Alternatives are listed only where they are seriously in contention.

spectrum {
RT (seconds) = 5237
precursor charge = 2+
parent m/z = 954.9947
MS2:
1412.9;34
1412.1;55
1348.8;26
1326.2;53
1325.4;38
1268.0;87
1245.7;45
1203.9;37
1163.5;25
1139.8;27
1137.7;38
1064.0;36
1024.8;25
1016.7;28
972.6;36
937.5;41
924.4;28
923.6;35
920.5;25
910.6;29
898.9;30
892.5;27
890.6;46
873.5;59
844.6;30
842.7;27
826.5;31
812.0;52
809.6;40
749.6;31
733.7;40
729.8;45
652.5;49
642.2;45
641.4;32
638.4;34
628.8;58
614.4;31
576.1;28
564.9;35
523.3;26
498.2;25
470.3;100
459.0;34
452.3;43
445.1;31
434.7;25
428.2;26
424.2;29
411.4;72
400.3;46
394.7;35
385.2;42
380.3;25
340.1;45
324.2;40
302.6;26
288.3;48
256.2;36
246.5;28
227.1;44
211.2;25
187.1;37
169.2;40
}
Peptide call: TGEPISGPVVVGIM(ox)YVM(ox)K
Posterior probability: 90%
Monoisotopic mass: 1907.9737 Da
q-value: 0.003
Protein's organism: Deinococcus radiodurans
Fragment matches: 873.5 y7; 972.6 y8; 1268.0 y11; 1412.1 y13; 288.3 b3; 385.2 b4; 498.2 b5; 642.2 b7; 937.5 b10; 1412.9 y13 13C

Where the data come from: Digestion of the proteins employed trypsin. The data were collected using HCD fragmentation. Fragment tolerance: 0.5 m/z.